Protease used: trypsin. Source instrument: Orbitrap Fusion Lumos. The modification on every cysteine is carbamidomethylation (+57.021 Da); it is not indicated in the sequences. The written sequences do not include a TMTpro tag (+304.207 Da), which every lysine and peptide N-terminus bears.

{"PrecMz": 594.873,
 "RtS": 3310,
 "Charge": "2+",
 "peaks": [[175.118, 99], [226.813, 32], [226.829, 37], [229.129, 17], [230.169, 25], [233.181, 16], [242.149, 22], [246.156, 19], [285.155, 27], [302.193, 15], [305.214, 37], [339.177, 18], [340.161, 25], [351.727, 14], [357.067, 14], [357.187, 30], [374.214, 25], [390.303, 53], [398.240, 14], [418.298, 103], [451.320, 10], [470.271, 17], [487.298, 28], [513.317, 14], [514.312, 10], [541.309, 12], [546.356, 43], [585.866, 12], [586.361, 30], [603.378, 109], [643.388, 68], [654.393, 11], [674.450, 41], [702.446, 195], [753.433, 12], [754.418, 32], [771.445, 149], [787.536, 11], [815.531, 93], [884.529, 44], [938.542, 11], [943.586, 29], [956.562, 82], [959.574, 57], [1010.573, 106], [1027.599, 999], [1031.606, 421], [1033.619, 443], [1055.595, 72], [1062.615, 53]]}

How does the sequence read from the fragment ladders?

For precursor m/z 594.873 and charge 2+: neutral mass 1187.731 Da.

y series, C-terminal end first, starting from the mass of water plus a proton (19.018):
y1 175.118: +156.100 = R
y2 246.156: +71.038 = A
y3 374.214: +128.058 = Q
y4 487.298: +113.084 = L/I
y5 586.361: +99.063 = V
y6 643.388: +57.027 = G
y7 771.445: +128.057 = Q
Last y ion to whole peptide (MH+): 417.29 = L/I with the terminal +304.21

In the b series, reading runs from the N-terminus and begins at a proton (1.007):
b1 418.298: +417.291 = L/I with the terminal +304.21
b2 546.356: +128.058 = Q
b3 603.378: +57.022 = G
b4 702.446: +99.068 = V
b5 815.531: +113.085 = L/I
b6 943.586: +128.055 = Q
Whole peptide (MH+, less water) minus the last b ion: 227.14 = a gap that may be A + R, or L/I + N, or Q + V (this step gives no order)

This spectrum was matched to IQGVIQAR, which has a computed mass of 1187.731 Da. The masses do not tell L from I, so that choice is not read from the ladders.

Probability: 0.99
Fragment matches:
702.446	b4
771.445	y7
603.378	b3
418.298	b1
175.118	y1
815.531	b5
643.388	y6
390.303	a1
546.356	b2
674.450	a4
305.214	whole tag
754.418	y7-NH3
586.361	y5
357.187	y3-NH3
943.586	b6
487.298	y4
285.155	int. QGV
374.214	y3
246.156	y2
470.271	y4-NH3
229.129	y2-NH3
398.240	int. QGVI
585.866	p-H2O++
787.536	a5